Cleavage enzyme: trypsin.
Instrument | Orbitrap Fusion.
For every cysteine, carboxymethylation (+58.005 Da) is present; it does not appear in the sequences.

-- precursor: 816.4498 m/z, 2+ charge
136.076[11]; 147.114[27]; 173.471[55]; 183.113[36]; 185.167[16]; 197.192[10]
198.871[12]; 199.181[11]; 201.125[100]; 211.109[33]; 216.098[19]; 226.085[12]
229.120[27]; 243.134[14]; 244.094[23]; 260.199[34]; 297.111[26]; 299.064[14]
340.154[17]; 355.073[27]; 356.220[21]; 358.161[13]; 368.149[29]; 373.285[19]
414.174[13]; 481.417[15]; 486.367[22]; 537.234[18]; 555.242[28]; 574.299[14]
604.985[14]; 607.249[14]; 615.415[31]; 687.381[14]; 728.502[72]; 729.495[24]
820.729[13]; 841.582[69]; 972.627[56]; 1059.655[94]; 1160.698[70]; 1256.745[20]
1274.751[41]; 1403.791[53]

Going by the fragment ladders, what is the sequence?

With a charge of 2+, the precursor at m/z 816.4498 amounts to 1630.885 Da as a neutral molecule.

y fragments, read from the C-terminus, starting with one water and one proton (19.018):
y1 147.114: +128.096 = K
y2 260.199: +113.085 = L/I
y3 373.285: +113.086 = L/I
y4 486.367: +113.082 = L/I
y5 615.415: +129.048 = E
y6 728.502: +113.087 = L/I
y7 841.582: +113.080 = L/I
y8 972.627: +131.045 = M
y9 1059.655: +87.028 = S
y10 1160.698: +101.043 = T
y11 1274.751: +114.053 = N
y12 1403.791: +129.040 = E
Remainder from the last y ion to MH+: 228.10 = a gap that fits D + L/I, or E + V, or M + P, or N + N (order open)

b series, N-terminal end first, starting from the mass of a proton (1.007):
b2 229.120: +228.113 = a gap that fits D + L/I, or E + V, or M + P (order open)
b3 358.161: +129.041 = E

What the steps support is [228.113 Da]ENTSMLLELLLK; they leave the rest open. Mass does not tell L from I, so L stands for either.

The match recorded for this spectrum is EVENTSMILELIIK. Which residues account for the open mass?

EV weighs 228.111, for the gap of 228.113.
Peptide mass: 1630.885 Da (calculated).

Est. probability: 0.99
Ion assignments: y1 (147.11), a2 (201.13), b2-H2O (211.11), int NT (216.10), int EN-H2O (226.09), b2 (229.12), int LE (243.13), int EN (244.09), y2 (260.20), b3-H2O (340.15), int ILE (356.22), b3 (358.16), y3 (373.29), y4 (486.37), b5-H2O (555.24), y5 (615.42), y6 (728.50), y7 (841.58), y8 (972.63), y9 (1059.66), y10 (1160.70), y11-H2O (1256.75), y11 (1274.75), y12 (1403.79)